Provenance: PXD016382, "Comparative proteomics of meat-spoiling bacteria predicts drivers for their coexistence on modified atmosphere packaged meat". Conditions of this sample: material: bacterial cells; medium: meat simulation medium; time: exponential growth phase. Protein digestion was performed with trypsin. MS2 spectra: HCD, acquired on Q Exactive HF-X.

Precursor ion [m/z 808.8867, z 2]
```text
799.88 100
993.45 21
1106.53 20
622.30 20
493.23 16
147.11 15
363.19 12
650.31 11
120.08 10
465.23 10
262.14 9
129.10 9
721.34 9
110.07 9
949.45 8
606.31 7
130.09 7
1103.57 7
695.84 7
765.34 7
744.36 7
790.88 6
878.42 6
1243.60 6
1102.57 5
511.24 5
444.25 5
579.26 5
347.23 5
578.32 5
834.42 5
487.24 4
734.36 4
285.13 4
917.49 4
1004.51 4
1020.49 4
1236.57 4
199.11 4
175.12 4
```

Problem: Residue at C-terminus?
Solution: Lysine (K).

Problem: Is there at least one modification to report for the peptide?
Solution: No.

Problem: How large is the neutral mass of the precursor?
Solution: 1615.759 Da, where the mass equals 2 times (m/z − 1.00728).

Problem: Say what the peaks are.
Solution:
  799.88 parent-18^2+
  993.45 y9
  1106.53 y10
  622.30 y11^2+
  493.23 b4-18
  147.11 y1
  363.19 y3
  650.31 y6
  120.08 F immonium
  262.14 y2
  129.10 y1-18
  721.34 b6-18
  110.07 H immonium
  949.45 b8-18
  606.31 b5-18
  130.09 y1-17
  695.84 y12^2+
  765.34 y7
  744.36 y13^2+
  878.42 y8
  1243.60 y11
  511.24 b4
  834.42 b7-18
  1020.49 b9-18
  1236.57 b11-18
  199.11 a2

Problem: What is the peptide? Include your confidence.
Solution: EPFHLDIDASETDK (almost certain, 99%)